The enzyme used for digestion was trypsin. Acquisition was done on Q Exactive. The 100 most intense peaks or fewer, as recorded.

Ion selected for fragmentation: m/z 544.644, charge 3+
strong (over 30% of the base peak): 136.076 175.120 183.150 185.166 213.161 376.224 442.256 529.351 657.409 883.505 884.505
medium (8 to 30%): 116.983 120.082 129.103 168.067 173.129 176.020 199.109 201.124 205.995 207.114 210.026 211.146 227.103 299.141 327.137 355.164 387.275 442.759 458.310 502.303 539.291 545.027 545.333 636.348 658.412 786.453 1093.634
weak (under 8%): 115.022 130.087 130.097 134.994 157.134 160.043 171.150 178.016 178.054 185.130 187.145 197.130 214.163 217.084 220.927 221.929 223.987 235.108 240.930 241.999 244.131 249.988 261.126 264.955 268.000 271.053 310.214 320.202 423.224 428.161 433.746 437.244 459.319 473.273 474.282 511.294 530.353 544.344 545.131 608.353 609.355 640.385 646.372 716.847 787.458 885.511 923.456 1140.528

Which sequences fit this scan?
VIYYPIPEQAALVR
P(correct): 99%

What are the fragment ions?
136.076 [imm Y], 157.134 [internal-AL-CO], 175.120 [y1], 183.150 [internal-PI-CO], 185.130 [internal-AL], 185.166 [a2], 199.109 [internal-PE-CO], 211.146 [internal-PI], 213.161 [b2], 214.163 [b2 isotope], 227.103 [internal-PE], 261.126 [internal-YP], 299.141 [internal-YY-CO], 327.137 [internal-YY], 355.164 [internal-PEQ], 376.224 [b3], 387.275 [y3], 433.746 [y8-NH3^2], 437.244 [internal-PIPE], 442.256 [y8^2], 442.759 [y8^2 isotope], 458.310 [y4], 511.294 [a4], 529.351 [y5], 530.353 [y5 isotope], 539.291 [b4], 608.353 [a5], 609.355 [a5 isotope], 636.348 [b5], 640.385 [y6-NH3], 657.409 [y6], 658.412 [y6 isotope], 786.453 [y7], 787.458 [y7 isotope], 883.505 [y8], 884.505 [y8 isotope], 885.511 [y8 2nd isotope], 1093.634 [y10]

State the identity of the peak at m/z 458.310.
The signal at m/z 458.310 corresponds to y4, namely the last 4 residues (ALVR), charge 1+.

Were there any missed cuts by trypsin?
It has none.

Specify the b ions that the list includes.
b2, b3, b4 and b5.

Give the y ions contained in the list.
y1, y3, y4, y5, y6, y7, y8 and y10.